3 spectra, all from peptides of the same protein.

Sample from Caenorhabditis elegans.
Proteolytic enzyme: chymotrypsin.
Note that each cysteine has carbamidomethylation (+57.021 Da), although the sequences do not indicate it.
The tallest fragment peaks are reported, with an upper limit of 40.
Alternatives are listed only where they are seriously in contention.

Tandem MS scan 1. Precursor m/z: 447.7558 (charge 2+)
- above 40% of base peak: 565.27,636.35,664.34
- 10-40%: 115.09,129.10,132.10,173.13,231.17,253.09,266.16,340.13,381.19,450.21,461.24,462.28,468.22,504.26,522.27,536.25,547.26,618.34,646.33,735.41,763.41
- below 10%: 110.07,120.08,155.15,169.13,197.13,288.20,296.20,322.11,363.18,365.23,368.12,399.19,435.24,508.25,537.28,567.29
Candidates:
* KHDSPVVL (0.99)
Ions assigned:
mz,ion
110.07,Imm-H
132.10,y1
169.13,int. PV-28
197.13,int. PV
231.17,y2
253.09,int. HD
266.16,b2
296.20,int. PVV
322.11,int. HDS-18
340.13,int. HDS
363.18,b3-18
381.19,b3
399.19,int. DSPV
450.21,b4-18
468.22,b4
537.28,a5
547.26,b5-18
565.27,b5
636.35,a6
646.33,b6-18
664.34,b6
735.41,a7
763.41,b7

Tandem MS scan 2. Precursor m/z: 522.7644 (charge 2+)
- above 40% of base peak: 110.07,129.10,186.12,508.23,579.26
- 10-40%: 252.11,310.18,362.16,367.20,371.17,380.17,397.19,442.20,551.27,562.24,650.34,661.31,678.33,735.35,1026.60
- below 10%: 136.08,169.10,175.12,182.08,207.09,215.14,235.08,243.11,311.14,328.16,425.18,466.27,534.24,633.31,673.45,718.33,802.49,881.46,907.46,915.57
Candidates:
* HNQQAVGKY (0.99)
Ions assigned:
mz,ion
110.07,Imm-H
136.08,Imm-Y
182.08,y1
186.12,int. GK
235.08,b2-17
243.11,int. NQ
252.11,b2
310.18,y2
328.16,int. QQA
362.16,b3-18
367.20,y3
371.17,int. NQQ
380.17,b3
442.20,int. NQQA
466.27,y4
508.23,b4
551.27,a5
562.24,b5-17
579.26,b5
650.34,a6
661.31,b6-17
678.33,b6
718.33,b7-17
735.35,b7
907.46,y8

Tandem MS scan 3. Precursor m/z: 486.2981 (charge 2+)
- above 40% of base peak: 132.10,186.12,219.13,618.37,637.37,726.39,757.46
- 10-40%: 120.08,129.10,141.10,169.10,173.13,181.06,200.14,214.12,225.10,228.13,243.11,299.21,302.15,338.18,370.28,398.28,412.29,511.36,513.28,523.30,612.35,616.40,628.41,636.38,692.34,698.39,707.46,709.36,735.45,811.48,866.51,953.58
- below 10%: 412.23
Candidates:
* QNLGKLVSL (0.99)
Ions assigned:
mz,ion
132.10,y1
219.13,y2
225.10,b2-18
243.11,b2
299.21,int. LGK
338.18,b3-18
398.28,int. GKLV
412.23,b8-17^2
412.29,int. LGKL
523.30,b5-18
616.40,y6
636.38,b6-18
637.37,b6-17
735.45,b7-18

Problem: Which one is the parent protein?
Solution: Putative aldehyde dehydrogenase family 7 member A1 homolog (alh-9, P46562).

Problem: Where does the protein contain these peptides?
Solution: QNLGKLVSL (116-124), HNQQAVGKY (365-373), KHDSPVVL (410-417).

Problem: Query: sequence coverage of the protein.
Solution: The covered part amounts to 26 of 531 residues (5%).